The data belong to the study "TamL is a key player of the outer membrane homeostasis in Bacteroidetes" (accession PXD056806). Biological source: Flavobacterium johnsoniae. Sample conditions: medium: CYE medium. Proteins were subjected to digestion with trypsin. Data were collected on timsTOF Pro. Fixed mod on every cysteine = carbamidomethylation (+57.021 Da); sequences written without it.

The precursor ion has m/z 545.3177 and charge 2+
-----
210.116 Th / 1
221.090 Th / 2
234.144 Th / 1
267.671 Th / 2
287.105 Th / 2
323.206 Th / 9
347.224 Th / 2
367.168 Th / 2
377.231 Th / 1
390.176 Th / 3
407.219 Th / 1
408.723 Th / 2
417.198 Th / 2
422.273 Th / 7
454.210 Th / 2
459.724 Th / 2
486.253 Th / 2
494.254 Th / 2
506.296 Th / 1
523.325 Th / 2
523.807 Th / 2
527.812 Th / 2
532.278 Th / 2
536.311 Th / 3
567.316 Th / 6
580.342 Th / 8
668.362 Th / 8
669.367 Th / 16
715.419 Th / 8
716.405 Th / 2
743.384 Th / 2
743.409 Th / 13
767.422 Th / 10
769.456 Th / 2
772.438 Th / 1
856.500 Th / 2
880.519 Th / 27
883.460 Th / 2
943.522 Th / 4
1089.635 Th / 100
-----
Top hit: unidentified